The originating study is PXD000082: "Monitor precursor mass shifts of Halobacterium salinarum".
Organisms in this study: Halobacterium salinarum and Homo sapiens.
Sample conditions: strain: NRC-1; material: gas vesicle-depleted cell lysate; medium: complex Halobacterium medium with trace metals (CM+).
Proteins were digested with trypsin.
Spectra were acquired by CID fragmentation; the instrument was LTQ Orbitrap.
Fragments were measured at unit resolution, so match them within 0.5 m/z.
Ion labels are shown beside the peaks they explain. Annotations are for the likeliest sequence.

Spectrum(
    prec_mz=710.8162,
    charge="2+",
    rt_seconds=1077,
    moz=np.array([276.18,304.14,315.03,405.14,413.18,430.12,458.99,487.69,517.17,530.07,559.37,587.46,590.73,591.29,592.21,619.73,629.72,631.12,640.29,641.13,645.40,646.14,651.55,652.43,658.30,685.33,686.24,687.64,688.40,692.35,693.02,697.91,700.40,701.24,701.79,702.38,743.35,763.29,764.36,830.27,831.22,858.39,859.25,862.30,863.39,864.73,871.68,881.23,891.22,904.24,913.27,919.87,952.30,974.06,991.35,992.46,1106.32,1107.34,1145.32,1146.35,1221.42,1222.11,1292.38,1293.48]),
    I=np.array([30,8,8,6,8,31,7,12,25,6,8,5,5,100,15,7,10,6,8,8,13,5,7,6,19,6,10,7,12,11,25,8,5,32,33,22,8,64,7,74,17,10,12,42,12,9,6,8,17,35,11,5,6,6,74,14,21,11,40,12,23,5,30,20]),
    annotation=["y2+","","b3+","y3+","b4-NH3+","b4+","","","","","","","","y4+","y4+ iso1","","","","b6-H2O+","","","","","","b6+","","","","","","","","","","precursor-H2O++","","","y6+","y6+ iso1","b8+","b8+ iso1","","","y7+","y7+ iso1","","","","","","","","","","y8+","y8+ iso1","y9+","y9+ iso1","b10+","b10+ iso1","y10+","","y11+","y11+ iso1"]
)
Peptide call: KADDEVGDWETR
Certainty: highly likely
Modified residues: none; Elemental formula: C59H89N17O24; Monoisotopic mass: 1419.6266 Da; Mass error: -6.2 ppm; Backbone bonds with an ion: 9 of 11; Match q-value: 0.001; From protein: 3-dehydroquinate synthase (aroB', Q9HSB6); Residues: 8-19; Species: Halobacterium salinarum; Measured neutral mass: 1419.618 Da; Peptide ends: one end was not made by the enzyme; Residues the ladder does not order: G7-D8, T11-R12